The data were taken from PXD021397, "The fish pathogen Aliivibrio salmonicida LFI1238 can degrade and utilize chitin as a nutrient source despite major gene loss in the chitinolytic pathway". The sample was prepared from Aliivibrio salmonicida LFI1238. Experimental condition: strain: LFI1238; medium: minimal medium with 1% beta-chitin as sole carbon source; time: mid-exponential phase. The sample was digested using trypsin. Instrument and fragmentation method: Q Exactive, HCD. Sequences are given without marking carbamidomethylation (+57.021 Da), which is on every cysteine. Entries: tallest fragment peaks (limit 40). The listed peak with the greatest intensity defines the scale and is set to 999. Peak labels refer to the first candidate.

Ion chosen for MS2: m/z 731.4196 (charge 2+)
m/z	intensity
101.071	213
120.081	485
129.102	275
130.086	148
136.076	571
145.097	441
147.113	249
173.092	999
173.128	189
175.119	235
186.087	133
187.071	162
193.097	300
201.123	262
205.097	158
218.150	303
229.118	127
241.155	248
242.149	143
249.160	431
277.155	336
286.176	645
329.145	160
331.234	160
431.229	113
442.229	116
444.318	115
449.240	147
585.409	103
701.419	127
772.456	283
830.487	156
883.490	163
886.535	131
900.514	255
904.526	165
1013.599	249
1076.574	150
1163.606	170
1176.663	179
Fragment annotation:
173.092 → b(2)
286.176 → b(3)
136.076 → Imm-Y
145.097 → a(2)
249.160 → internal IY-CO
277.155 → internal IY
218.150 → y(2)
772.456 → y(7)
129.102 → y(1)-H2O
201.123 → y(2)-NH3
900.514 → y(8)
147.113 → y(1)
1013.599 → y(9)
101.071 → Imm-Q
1176.663 → y(10)
883.490 → y(8)-NH3
329.145 → internal QAE
331.234 → y(3)
130.086 → y(1)-NH3
449.240 → b(4)
242.149 → internal LQ
701.419 → y(6)
442.229 → internal LQAE
444.318 → y(4)
431.229 → b(4)-H2O
Match: TAIYLQAEQLLAK (near certain)
Mods: none
Calculated monoisotopic mass: 1460.8239 Da
Precursor mass error: +0.5 ppm
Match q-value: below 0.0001
Organism: Aliivibrio salmonicida
Neutral mass: 1460.825 Da